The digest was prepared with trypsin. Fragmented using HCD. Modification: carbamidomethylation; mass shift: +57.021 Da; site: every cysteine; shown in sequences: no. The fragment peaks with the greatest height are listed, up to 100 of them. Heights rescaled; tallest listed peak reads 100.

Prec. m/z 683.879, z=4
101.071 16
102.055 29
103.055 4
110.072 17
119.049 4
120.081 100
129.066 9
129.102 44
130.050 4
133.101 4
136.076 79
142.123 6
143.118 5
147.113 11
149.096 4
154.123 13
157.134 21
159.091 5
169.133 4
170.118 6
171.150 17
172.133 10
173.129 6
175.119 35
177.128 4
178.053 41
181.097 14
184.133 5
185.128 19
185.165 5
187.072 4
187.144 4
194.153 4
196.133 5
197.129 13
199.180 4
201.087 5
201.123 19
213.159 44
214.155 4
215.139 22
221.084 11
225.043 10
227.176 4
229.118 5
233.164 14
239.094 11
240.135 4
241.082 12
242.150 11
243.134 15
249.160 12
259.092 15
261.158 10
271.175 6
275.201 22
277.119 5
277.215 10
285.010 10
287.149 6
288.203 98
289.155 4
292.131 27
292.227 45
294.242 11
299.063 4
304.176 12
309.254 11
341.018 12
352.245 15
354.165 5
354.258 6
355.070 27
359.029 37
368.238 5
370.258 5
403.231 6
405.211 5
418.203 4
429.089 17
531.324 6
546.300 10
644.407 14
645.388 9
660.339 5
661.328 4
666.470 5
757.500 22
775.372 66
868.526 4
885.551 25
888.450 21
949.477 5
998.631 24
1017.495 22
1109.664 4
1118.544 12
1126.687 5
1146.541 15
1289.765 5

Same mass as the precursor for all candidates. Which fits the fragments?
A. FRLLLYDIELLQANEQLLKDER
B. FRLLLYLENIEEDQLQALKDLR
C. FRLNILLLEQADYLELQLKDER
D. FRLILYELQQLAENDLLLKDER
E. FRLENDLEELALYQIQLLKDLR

E - FRLENDLEELALYQIQLLKDLR. How many b and y ions match? 2 for A, 6 for B, 2 for C, 2 for D and 18 for E.

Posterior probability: 99%
Annotated peaks:
101.071 → imm(Q)
102.055 → imm(E)
120.081 → imm(F)
136.076 → imm(Y)
175.119 → y1
271.175 → y2-NH3
287.149 → b2-NH3
288.203 → y2
304.176 → b2
403.231 → y3
405.211 → int(LYQ)
531.324 → y4
546.300 → b4
644.407 → y5
645.388 → y10^2
660.339 → b5
757.500 → y6
775.372 → b6
868.526 → y7-NH3
885.551 → y7
888.450 → b7
998.631 → y8
1017.495 → b8
1109.664 → y9-NH3
1118.544 → a9
1126.687 → y9
1146.541 → b9
1289.765 → y10